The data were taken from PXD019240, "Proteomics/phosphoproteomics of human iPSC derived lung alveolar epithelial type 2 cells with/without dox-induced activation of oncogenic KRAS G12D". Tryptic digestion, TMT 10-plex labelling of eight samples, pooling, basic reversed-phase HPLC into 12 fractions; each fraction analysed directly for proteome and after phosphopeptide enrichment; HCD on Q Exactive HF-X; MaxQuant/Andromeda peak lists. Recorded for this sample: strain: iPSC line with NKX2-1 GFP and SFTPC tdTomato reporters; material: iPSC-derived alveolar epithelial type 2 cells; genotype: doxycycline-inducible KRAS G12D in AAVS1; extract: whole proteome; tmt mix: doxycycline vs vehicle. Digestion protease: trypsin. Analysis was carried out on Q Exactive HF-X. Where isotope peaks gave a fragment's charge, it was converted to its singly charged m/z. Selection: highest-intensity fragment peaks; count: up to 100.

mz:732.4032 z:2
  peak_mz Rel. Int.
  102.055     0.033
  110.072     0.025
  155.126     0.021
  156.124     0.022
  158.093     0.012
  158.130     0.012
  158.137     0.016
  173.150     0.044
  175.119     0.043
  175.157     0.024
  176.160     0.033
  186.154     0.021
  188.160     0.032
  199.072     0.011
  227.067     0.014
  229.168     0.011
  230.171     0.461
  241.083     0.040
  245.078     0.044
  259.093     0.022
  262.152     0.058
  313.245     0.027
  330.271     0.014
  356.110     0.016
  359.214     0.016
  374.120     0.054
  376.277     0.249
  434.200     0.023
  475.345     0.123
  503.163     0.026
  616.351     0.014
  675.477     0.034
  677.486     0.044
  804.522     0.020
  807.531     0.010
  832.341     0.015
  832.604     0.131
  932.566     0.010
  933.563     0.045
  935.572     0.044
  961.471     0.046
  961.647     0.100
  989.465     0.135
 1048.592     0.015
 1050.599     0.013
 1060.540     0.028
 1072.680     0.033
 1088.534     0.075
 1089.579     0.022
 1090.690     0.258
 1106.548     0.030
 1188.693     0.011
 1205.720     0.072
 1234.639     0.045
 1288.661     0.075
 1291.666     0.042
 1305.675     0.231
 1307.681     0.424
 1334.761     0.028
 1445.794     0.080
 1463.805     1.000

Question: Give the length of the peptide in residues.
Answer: Peptide length = 8 residues.

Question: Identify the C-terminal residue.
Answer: Lysine [K].

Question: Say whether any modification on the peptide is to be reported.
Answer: Yes. Modification(s): acetylation on the N-terminus, a TMT 6/10/11-plex tag on K6 and a TMT 6/10/11-plex tag on K8.

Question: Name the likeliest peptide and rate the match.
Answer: (+42.01)-SEDEEK(+229.16)VK(+229.16) [99%]

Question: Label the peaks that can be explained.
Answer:
  376.28 y1
  475.35 y2
  832.60 y3
  961.65 y4
  1090.69 y5
  1205.72 y6
  1334.76 y7
  259.09 b2
  374.12 b3
  503.16 b4
  989.47 b6
  1088.53 b7
  1072.68 y5-H2O
  1188.69 y6-NH3
  241.08 b2-H2O
  356.11 b3-H2O
  102.06 a1
  961.47 a6
  1060.54 a7
  1463.81 prec
  616.35 internal EEK(+229.16)
  230.17 whole tag

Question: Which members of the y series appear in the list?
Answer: y1, y2, y3, y4, y5, y6 and y7.

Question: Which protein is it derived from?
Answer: Syntaxin-17 (STX17, P56962), residues 2 to 9.

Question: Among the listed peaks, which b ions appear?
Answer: b2, b3, b4, b6 and b7.

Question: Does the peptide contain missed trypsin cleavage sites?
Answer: 1: after K6.